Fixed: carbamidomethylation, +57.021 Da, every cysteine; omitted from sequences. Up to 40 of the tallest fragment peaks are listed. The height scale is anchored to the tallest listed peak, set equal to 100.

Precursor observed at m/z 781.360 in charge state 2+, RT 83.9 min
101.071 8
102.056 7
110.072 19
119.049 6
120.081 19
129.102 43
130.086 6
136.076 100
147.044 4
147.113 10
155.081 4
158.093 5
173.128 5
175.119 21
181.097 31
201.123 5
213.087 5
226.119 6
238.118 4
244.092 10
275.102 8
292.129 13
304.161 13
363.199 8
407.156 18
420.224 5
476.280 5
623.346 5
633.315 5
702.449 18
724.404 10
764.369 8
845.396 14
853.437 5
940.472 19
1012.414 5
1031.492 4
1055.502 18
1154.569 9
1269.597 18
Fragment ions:
175.119  y1 +R
363.199  y3 +ST
476.280  y4 +I
623.346  y5 +F
724.404  y6 +T
853.437  y7 +E
940.472  y8 +S
1055.502  y9 +D
1154.569  y10 +V
1269.597  y11 +D
292.129  b2 +YQ
407.156  b3 +D
158.093  y1-NH3
275.102  b2-NH3
173.128  int(IS-CO)
201.123  int(IS)
244.092  int(QD)
101.071  immonium Q
102.056  immonium E
120.081  immonium F
136.076  immonium Y
Sequences that fit:
  YQDVDSETFISTR selected as M+1	0.90
Formula: C67H101N17O26 | Theoretical neutral mass: 1559.7104 Da | Backbone bonds with an ion: 10 of 12 | Protein match: Threonine synthase-like 1 (THNSL1, Q8IYQ7) | Taxon: Homo sapiens | Observed mass: 1560.705 Da (M+1 peak) | Order taken from the database: Y1-Q2, S11-T12

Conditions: The sample derives from Homo sapiens. Recorded for this sample: material: peripheral blood mononuclear cells; treatment: inflammatory stimulation plus dexamethasone; extract: cytoplasmic proteins. The digest was prepared with trypsin. MS/MS fragmentation: HCD.